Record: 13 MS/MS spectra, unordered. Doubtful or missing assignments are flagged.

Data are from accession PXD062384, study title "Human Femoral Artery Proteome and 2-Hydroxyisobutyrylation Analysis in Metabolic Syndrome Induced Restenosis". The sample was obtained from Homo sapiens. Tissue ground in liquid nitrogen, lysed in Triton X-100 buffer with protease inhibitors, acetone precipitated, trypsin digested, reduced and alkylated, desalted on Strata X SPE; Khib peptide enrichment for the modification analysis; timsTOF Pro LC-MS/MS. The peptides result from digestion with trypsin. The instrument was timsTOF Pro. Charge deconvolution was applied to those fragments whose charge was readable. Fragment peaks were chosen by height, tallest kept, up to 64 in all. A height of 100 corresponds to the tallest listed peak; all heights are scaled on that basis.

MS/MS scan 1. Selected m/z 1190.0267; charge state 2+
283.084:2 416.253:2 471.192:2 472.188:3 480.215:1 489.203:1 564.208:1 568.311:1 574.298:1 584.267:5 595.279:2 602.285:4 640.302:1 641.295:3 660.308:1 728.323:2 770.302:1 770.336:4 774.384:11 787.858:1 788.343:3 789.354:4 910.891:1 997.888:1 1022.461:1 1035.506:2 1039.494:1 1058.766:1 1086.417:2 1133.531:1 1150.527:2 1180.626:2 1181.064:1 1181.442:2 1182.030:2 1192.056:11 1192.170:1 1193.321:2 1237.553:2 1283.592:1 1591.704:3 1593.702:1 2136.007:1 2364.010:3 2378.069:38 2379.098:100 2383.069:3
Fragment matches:
y_4	416.253
y_7 +PC(+57.02)T	774.384
y_10 +GGF	1035.506
y_11 +N(+0.98)	1150.527
y_12 +S	1237.553
y_15 +PEQ	1591.704
b_4	489.203
b_5 +L	602.285
b_7 +GE	788.343
y_6-17	660.308
y_15-17^2	787.858
b_4-18	471.192
b_5-18	584.267
b_6-18	641.295
b_7-18	770.336
Interpretation: EPFDLGEPEQSN(+0.98)GGFPC(+57.02)TTAPK (very likely)
Intensity explained: 19% | Protein match: Endophilin-A2 (SH3GL1, Q99961) | Species: Homo sapiens

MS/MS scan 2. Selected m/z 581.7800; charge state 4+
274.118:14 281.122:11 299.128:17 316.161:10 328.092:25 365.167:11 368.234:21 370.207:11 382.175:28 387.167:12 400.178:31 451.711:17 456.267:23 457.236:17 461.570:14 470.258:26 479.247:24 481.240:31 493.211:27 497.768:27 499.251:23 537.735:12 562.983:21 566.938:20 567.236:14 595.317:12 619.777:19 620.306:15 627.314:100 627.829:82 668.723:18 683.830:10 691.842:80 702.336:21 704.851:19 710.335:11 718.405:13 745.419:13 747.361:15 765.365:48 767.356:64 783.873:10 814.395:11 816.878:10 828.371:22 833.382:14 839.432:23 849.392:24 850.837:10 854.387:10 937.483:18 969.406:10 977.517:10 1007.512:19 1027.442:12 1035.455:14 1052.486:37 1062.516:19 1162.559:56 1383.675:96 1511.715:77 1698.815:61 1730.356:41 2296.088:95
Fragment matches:
y_8^2	497.768
y_11^2 +EVC(+57.02)	691.842
y_11^3	461.570
y_12 +E	1511.715
y_13^2 +W	849.392
b_4	400.178
b_5 +V	499.251
b_6 +Q	627.314
y_8-17	977.517
y_12-18^2	747.361
b_3-18	281.122
b_4-18	382.175
b_5-18	481.240
parent^2	1162.559
Interpretation: PNSTVQWEEVC(+57.02)RPWVSGHR (very likely)
Intensity explained: 31% | Protein match: Coagulation factor XIII A chain (F13A1, P00488) | Species: Homo sapiens

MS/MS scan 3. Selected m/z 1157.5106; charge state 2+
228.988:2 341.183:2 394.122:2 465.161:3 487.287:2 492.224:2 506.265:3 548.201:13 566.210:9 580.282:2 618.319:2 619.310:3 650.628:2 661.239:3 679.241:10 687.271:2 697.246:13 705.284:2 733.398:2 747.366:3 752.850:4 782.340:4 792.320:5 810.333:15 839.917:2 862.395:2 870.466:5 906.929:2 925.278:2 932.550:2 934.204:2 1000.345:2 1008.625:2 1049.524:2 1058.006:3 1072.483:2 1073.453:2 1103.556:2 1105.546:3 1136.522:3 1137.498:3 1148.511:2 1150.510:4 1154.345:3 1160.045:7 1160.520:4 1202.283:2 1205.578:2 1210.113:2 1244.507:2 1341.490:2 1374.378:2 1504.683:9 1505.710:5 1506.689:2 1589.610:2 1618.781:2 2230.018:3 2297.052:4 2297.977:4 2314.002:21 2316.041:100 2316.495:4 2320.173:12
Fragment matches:
y_5	619.310
y_6 +Q	747.366
y_7 +D	862.395
y_10 +TEI	1205.578
y_13 +PDS	1504.683
y_13^2	752.850
b_3 +N(+0.98)DY	394.122
b_4 +A	465.161
b_5 +T	566.210
b_6 +M	697.246
b_7 +L	810.333
b_5-18	548.201
b_6-18	679.241
b_7-18	792.320
a_7	782.340
parent-18^2	1148.511
parent	2314.002
Interpretation: N(+0.98)DYATMLPDSTEIDQDTIN(+0.98)R (toss-up); else N(+0.98)DYATMLPDSTEIDQ(+0.98)DTINR (long shot)
Same sequence; the site is what is uncertain.
Protein match: Collagen alpha-2(VI) chain (COL6A2, P12110) | Species: Homo sapiens

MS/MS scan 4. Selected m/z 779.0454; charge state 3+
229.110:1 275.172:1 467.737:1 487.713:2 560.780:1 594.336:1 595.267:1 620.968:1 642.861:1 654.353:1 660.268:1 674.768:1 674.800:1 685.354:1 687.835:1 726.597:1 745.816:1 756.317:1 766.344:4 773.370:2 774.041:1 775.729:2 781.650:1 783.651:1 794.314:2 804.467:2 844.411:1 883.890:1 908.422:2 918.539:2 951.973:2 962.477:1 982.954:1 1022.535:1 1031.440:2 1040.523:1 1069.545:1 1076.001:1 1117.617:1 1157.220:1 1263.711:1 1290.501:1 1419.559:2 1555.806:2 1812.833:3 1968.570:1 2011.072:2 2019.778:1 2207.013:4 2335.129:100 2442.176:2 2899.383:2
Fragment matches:
y_2 +QK	275.172
y_5 +AFT	594.336
y_7 +PL	804.467
y_10 +EAL	1117.617
y_20	2207.013
b_14^2	766.344
b_17 +PLA	1812.833
parent-17^3	773.370
parent	2335.129
Interpretation: KGDT(-18.01)FSC(+57.02)M(+15.99)VGHEALPLAFTQK (long shot); else KGD(-18.01)TFSC(+57.02)M(+15.99)VGHEALPLAFTQK (long shot); else KGDTFS(-18.01)C(+57.02)M(+15.99)VGHEALPLAFTQK (long shot)
Same sequence; the site is what is uncertain.

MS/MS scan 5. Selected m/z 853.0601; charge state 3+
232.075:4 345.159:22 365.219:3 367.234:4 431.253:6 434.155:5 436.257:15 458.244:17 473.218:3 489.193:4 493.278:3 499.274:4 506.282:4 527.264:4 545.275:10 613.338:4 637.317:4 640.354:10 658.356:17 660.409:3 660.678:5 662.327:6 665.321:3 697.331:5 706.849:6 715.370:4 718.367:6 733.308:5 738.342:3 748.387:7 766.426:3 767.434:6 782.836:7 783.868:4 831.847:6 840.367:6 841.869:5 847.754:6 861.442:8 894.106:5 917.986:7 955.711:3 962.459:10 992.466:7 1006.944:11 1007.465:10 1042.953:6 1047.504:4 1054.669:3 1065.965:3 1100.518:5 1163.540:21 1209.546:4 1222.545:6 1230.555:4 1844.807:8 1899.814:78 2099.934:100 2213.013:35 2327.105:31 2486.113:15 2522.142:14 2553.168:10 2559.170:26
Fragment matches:
y_10	1222.545
y_12^2 +EN	733.308
y_14^2 +DV	840.367
y_16 +GY	1899.814
y_17^2 +L	1006.944
y_18 +S	2099.934
y_19 +I	2213.013
y_19^3	738.342
y_20^2 +L	1163.540
y_21 +C(+57.02)	2486.113
b_2 +AC(+57.02)	232.075
b_3 +L	345.159
b_4 +I	458.244
b_5 +S	545.275
b_6 +L	658.356
b_7 +G	715.370
y_14-17^2	831.847
b_5-18	527.264
b_6-18	640.354
Interpretation: AC(+57.02)LISLGYDVENDRQGEAEFN(+0.98)R (toss-up); else AC(+57.02)LISLGYDVENDRQ(+0.98)GEAEFNR (long shot); else AC(+57.02)LISLGYDVEN(+0.98)DRQGEAEFNR (long shot)
Same sequence; the site is what is uncertain.
Protein match: Alpha-actinin-4 (ACTN4, O43707) | Species: Homo sapiens

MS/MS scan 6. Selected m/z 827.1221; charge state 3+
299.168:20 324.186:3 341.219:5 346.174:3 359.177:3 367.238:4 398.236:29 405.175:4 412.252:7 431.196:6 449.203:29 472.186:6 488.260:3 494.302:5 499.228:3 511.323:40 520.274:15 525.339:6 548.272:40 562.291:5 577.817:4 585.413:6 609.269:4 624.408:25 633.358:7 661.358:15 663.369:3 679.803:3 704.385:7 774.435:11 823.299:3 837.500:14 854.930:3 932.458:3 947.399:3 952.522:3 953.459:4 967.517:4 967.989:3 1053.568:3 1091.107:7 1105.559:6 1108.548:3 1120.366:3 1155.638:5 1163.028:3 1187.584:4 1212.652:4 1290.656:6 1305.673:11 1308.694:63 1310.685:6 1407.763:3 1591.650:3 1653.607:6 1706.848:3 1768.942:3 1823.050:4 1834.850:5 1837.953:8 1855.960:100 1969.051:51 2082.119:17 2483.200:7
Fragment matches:
y_5	585.413
y_7 +HD	837.500
y_8 +N(+0.98)	952.522
y_9 +T	1053.568
y_10^2 +T	577.817
y_12 +PG	1308.694
y_13 +V	1407.763
y_13^2	704.385
y_17	1855.960
y_18 +I	1969.051
y_19 +I	2082.119
y_20^2 +V	1091.107
b_3 +VAQ	299.168
b_4 +V	398.236
b_5 +I	511.323
b_6 +I	624.408
y_12-18	1290.656
y_17-18	1837.953
b_5-17	494.302
int QVI	341.219
int PSTY	449.203
int PSTYV	548.272
int PGTTN(+0.98)H	609.269
Interpretation: VAQVIIPSTYVPGTTN(+0.98)HDIALLR (near certain)
Intensity explained: 70% | Protein match: Coagulation factor VII (F7, P08709) | Species: Homo sapiens

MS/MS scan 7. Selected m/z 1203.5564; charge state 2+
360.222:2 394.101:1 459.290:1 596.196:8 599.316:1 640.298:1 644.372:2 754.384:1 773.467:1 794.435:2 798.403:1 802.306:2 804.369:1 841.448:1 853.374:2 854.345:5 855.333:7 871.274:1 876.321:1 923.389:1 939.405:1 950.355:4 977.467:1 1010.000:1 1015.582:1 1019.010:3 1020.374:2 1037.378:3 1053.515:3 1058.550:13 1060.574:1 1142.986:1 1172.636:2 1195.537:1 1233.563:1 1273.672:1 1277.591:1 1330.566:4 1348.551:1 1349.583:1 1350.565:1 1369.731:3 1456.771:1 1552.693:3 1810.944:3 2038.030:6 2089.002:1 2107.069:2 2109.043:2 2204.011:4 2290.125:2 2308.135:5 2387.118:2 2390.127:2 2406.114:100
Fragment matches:
y_3 +VNK	360.222
y_4 +V	459.290
y_6 +GQ	644.372
y_10	1058.550
y_13 +PTL	1369.731
y_14 +S	1456.771
y_17 +PQE	1810.944
y_19^2 +PE	1019.010
y_20 +S(+79.97)	2204.011
b_5	596.196
b_8 +PQE	950.355
b_9 +S	1037.378
b_12 +PTL	1348.551
y_19-18^2	1010.000
y_20-98^2	1053.515
b_9-98	939.405
b_9-17	1020.374
b_12-18	1330.566
parent	2406.114
int S(+79.97)PE	394.101
Interpretation: TTS(+79.97)PEPQESPTLPSTEGQVVNK (very likely)
Intensity explained: 70% | Protein match: Smoothelin (SMTN, P53814) | Species: Homo sapiens

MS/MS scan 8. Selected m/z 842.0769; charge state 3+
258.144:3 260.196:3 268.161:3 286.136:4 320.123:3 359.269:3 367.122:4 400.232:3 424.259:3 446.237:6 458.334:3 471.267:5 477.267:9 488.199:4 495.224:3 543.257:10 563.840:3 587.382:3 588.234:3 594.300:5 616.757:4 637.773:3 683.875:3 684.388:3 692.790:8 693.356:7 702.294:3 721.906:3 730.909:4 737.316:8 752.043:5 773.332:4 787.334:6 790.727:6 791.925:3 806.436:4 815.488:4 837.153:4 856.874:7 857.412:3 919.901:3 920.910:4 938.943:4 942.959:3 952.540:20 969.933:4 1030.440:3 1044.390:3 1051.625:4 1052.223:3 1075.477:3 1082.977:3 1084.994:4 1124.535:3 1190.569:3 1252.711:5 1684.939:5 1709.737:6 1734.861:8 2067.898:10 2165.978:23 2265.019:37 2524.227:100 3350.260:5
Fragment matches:
y_2 +IK	260.196
y_3 +V	359.269
y_4 +V	458.334
y_5 +E	587.382
y_7 +EV	815.488
y_8 +H	952.540
y_9 +V	1051.625
b_5	543.257
b_7 +TE	773.332
b_9 +QE	1030.440
b_14^2	737.316
b_16 +VH	1709.737
b_17^2 +E	919.901
b_20 +VEV	2165.978
b_21 +V	2265.019
y_16-17	1734.861
b_13-18^2	692.790
parent	2524.227
int TEQE	488.199
Interpretation: VGDRN(+0.98)TEQEEGGEAVHEVEVVIK (very likely)
Intensity explained: 58% | Protein match: Coagulation factor X (F10, P00742) | Species: Homo sapiens

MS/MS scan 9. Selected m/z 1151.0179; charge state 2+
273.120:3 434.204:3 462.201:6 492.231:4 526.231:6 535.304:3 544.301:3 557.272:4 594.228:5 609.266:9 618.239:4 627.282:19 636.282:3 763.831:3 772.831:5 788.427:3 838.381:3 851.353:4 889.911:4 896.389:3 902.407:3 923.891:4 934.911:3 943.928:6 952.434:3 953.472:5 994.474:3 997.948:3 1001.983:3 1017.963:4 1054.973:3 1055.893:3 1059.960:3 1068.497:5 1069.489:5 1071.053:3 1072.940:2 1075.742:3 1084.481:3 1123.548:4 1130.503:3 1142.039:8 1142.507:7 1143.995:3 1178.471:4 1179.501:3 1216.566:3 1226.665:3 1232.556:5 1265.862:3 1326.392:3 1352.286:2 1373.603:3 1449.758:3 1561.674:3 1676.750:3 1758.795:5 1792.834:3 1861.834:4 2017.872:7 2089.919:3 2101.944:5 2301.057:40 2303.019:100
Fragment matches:
y_4	526.231
y_5 +T	627.282
y_10	1123.548
b_3 +GSQ	273.120
b_11	1178.471
b_15	1561.674
b_18^2 +ITQ	952.434
b_19^2 +M	1017.963
b_20^2 +T	1068.497
y_5-18	609.266
b_6-18	636.282
b_15-17^2	772.831
b_17-17	1758.795
b_18-17^2	943.928
b_19-17	2017.872
b_20-17^2	1059.960
parent-17^2	1142.507
int SQFA	434.204
int TQMT	462.201
Interpretation: GSQFAYGDHQSPNTAITQMTF (very likely)
Intensity explained: 27% | Protein match: Collagen alpha-2(V) chain (COL5A2, P05997) | Species: Homo sapiens | Peptide ends: one end was not made by the enzyme

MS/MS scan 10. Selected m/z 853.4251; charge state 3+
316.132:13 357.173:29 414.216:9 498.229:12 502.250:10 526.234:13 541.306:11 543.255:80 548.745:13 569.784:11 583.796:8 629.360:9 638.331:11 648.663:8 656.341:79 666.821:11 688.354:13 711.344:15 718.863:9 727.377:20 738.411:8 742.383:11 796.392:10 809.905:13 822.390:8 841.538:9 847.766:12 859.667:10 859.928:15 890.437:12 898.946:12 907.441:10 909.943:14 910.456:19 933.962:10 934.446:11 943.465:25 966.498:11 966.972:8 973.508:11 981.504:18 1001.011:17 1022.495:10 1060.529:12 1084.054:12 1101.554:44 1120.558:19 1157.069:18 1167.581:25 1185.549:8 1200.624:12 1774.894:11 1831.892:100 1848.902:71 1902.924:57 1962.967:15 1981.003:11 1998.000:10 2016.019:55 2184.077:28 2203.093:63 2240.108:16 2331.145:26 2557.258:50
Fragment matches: none
Interpretation: unidentified

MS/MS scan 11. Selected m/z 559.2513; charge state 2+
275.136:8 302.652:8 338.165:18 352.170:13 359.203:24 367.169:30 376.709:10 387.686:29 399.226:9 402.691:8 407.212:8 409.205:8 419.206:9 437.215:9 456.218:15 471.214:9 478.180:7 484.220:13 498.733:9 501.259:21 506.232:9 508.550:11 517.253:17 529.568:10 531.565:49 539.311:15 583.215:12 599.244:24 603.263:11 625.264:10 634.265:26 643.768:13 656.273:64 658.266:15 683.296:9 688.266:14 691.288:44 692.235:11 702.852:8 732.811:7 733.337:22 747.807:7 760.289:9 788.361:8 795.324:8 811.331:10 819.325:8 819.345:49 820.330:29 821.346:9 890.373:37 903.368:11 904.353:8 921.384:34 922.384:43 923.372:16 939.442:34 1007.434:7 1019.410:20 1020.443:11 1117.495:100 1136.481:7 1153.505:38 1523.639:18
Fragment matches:
y_3 +PSR	359.203
y_5 +C(+57.02)D	634.265
y_6 +G	691.288
y_7 +E	820.330
y_8 +T	921.384
y_9 +V	1020.443
y_4-18	456.218
y_8-18	903.368
y_8-17	904.353
b_4-18	409.205
parent	1117.495
Interpretation: PVTEGC(+57.02)DPSR (near certain)
Intensity explained: 26% | Protein match: Filamin-A (FLNA, P21333) | Species: Homo sapiens | Peptide ends: one end was not made by the enzyme

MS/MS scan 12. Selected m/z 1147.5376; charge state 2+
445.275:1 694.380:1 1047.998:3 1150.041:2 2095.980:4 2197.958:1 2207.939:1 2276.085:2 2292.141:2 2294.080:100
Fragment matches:
y_5	445.275
y_20^2	1047.998
b_7	694.380
parent	2294.080
Interpretation: AQPVQVAEGSEPDGFWEALGGK + a sodium ion in place of a proton (+21.982 Da) (site open) (toss-up)

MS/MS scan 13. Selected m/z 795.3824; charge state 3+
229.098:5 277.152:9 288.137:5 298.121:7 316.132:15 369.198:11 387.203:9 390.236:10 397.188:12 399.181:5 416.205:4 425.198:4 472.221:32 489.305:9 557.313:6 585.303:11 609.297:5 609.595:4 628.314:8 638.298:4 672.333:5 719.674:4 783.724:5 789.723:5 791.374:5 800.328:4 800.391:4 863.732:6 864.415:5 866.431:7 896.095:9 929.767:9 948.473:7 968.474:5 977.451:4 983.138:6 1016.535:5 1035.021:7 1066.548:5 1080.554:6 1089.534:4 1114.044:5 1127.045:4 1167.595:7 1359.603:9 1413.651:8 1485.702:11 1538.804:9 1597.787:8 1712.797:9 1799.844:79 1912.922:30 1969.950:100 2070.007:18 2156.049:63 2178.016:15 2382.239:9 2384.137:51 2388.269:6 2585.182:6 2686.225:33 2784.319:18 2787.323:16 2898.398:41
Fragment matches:
y_3 +HGR	369.198
y_6 +ATS	628.314
y_8 +TH	866.431
y_10 +TV	1066.548
y_11 +T	1167.595
y_13 +MD	1413.651
y_15 +IA	1597.787
y_16 +D	1712.797
y_17 +S	1799.844
y_18 +L	1912.922
y_19 +G	1969.950
y_20^2 +V	1035.021
y_21 +S	2156.049
y_22^2 +A	1114.044
b_2 +(+26.02)-MA	229.098
b_3 +S	316.132
b_5 +VG	472.221
b_6 +L	585.303
b_7 +S	672.333
y_8-17^2	425.198
y_9-17	948.473
b_3-18	298.121
b_4-18	397.188
a_3	288.137
a_6	557.313
parent	2384.137
Interpretation: (+26.02)-MASVGLSDIAMDTTVTHATSHGR (very likely)
Intensity explained: 60% | Protein match: Basement membrane-specific heparan sulfate proteoglycan core protein (HSPG2, P98160) | Species: Homo sapiens